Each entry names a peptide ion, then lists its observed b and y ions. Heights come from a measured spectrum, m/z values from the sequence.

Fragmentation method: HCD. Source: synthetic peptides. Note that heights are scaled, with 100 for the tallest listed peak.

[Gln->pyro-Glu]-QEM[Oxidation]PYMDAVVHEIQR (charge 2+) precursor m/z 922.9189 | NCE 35
175.12  22 (y1)
241.08  4 (b2)
303.18  12 (y2)
388.12  100 (b3)
416.26  24 (y3)
476.27  5 (y8++)
485.17  6 (b4)
533.79  3 (y9++)
545.30  24 (y4)
599.31  6 (y10++)
648.23  20 (b5)
680.84  4 (y11++)
682.36  63 (y5)
729.36  23 (y12++)
779.27  5 (b6)
781.43  54 (y6)
880.50  28 (y7)
951.54  49 (y8)
965.34  3 (b8)
1066.56  67 (y9)
1197.60  58 (y10)
1360.67  14 (y11)
1457.72  27 (y12)

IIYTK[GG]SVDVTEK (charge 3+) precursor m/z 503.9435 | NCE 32
147.11  54 (y1)
227.18  52 (b2)
276.16  43 (y2)
377.20  43 (y3)
476.27  41 (y4)
510.27  32 (y8++)
560.80  44 (y9++)
591.30  75 (y5)
642.33  25 (y10++)
690.37  46 (y6)
698.87  23 (y11++)
777.40  100 (y7)
1019.54  36 (y8)
1120.58  20 (y9)

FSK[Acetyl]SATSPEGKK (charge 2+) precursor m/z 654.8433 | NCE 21
147.11  13 (y1)
235.11  10 (b2)
332.23  14 (y3)
405.21  25 (b3)
492.25  17 (b4)
537.79  100 (y10++)
558.32  31 (y5)
563.28  7 (b5)
581.31  69 (y11++)
645.36  39 (y6)
664.33  11 (b6)
746.40  49 (y7)
751.36  7 (b7)
817.44  38 (y8)
904.47  88 (y9)
977.46  9 (b9)
1074.58  11 (y10)
1162.57  14 (b11)

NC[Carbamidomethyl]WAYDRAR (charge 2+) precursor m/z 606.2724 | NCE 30
175.12  44 (y1)
246.16  11 (y2)
275.08  92 (b2)
402.26  100 (y3)
461.16  42 (b3)
469.24  50 (y7++)
532.20  25 (b4)
549.25  31 (y8++)
751.38  19 (y6)
810.29  6 (b6)
937.46  11 (y7)
1037.43  21 (b8)

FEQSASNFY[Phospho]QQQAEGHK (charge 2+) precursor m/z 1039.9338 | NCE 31
277.12  54 (b2)
341.19  41 (y3)
405.18  23 (b3)
470.24  38 (y4)
492.21  14 (b4)
541.27  64 (y5)
669.33  39 (y6)
715.30  13 (y11++)
797.39  18 (y7)
837.85  14 (y14++)
925.45  43 (y8)
1168.48  100 (y9)
1315.55  46 (y10)
1429.59  44 (y11)
1516.62  53 (y12)
1674.69  16 (y14)

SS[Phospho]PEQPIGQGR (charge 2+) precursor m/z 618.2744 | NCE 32
175.12  10 (y1)
232.14  6 (y2)
314.18  3 (y6++)
360.20  2 (y3)
417.22  16 (y4)
491.26  34 (y9++)
530.30  5 (y5)
627.36  100 (y6)
755.42  33 (y7)
884.46  55 (y8)
981.51  9 (y9)

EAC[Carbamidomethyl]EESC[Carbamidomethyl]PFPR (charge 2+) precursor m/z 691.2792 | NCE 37
175.12  26 (y1)
201.09  9 (b2)
272.17  61 (y2)
361.12  14 (b3)
419.24  11 (y3)
490.16  3 (b4)
516.29  99 (y4)
676.32  41 (y5)
763.36  100 (y6)
892.40  85 (y7)
1021.44  61 (y8)
1181.47  27 (y9)
1252.51  4 (y10)

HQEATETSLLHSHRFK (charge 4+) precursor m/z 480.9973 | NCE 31
147.11  4 (y1)
198.09  1 (b3++)
233.61  3 (b4++)
266.12  36 (b2)
284.13  13 (b5++)
294.18  4 (y2)
337.69  5 (y5++)
375.55  2 (y9+++)
395.17  58 (b3)
399.17  2 (b7++)
406.22  27 (y6++)
409.23  4 (y10+++)
450.28  5 (y3)
462.76  26 (y7++)
466.20  55 (b4)
519.30  27 (y8++)
562.82  73 (y9++)
567.25  23 (b5)
587.34  17 (y4)
592.29  2 (b15+++)
613.34  100 (y10++)
674.37  43 (y5)
677.86  38 (y11++)
696.29  18 (b6)
728.39  12 (y12++)
811.43  33 (y6)
924.52  8 (y7)
1037.60  1 (y8)

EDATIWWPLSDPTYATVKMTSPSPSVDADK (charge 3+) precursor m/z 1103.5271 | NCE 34
147.11  21 (y1)
245.08  25 (b2)
262.14  18 (y2)
316.11  34 (b3)
333.18  39 (y3)
417.16  51 (b4)
448.20  54 (y4)
530.25  26 (b5)
547.27  21 (y5)
634.30  15 (y6)
716.33  44 (b6)
731.36  100 (y7)
817.41  15 (y16++)
818.39  25 (y8)
902.40  11 (b7)
915.44  93 (y9)
997.99  92 (y19++)
1002.47  59 (y10)
1055.50  11 (y20++)
1099.02  15 (y21++)
1199.57  10 (b10)
1204.09  93 (y23++)
1234.56  67 (y12)
1297.13  28 (y24++)
1362.66  61 (y13)
1461.73  25 (y14)
1562.77  31 (y15)
1633.81  16 (y16)
1796.87  8 (y17)
1994.97  18 (y19)

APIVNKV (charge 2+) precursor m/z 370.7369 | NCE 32
118.09  14 (y1)
169.10  48 (b2)
246.18  57 (y2)
282.18  10 (b3)
286.69  2 (y5++)
335.22  100 (y6++)
360.22  75 (y3)
381.25  2 (b4)
459.29  76 (y4)
495.29  1 (b5)
572.38  61 (y5)
669.43  13 (y6)

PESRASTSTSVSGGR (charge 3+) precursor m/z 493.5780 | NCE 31
175.12  4 (y1)
188.60  2 (y4++)
227.10  7 (b2)
232.14  1 (y2)
238.13  3 (y5++)
281.65  1 (y6++)
289.16  19 (y3)
314.66  4 (b6++)
332.17  2 (y7++)
365.18  7 (b7++)
376.19  100 (y4)
408.70  9 (b8++)
459.22  6 (b9++)
470.24  2 (b4)
475.26  41 (y5)
502.74  7 (b10++)
552.27  2 (b11++)
562.29  55 (y6)
595.79  3 (b12++)
626.82  38 (y13++)
628.30  4 (b6)
663.34  17 (y7)
691.34  46 (y14++)
729.35  7 (b7)
750.37  7 (y8)
816.38  12 (b8)
851.42  1 (y9)
917.43  6 (b9)
1004.46  10 (b10)

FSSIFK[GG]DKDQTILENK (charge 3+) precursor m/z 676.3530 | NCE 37
131.08  3 (y2++)
147.11  45 (y1)
235.11  38 (b2)
261.16  100 (y2)
322.14  9 (b3)
390.20  37 (y3)
503.28  56 (y4)
616.37  12 (y5)
717.41  15 (y6)
723.38  14 (y11++)
796.92  19 (y12++)
845.47  10 (y7)
853.46  5 (y13++)
940.49  7 (y15++)
960.50  15 (y8)
1088.59  11 (y9)
1203.62  25 (y10)

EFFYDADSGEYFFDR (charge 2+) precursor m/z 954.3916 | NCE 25
175.12  17 (y1)
277.12  79 (b2)
290.15  15 (y2)
424.19  54 (b3)
437.21  32 (y3)
584.28  40 (y4)
587.25  10 (b4)
702.28  12 (b5)
742.80  16 (y12++)
747.35  37 (y5)
773.31  10 (b6)
816.34  37 (y13++)
876.39  12 (y6)
888.34  9 (b7)
889.87  2 (y14++)
933.41  59 (y7)
975.37  6 (b8)
1020.44  72 (y8)
1032.39  2 (b9)
1135.47  90 (y9)
1161.44  6 (b10)
1206.51  75 (y10)
1321.53  100 (y11)
1324.50  2 (b11)
1484.60  49 (y12)
1631.66  10 (y13)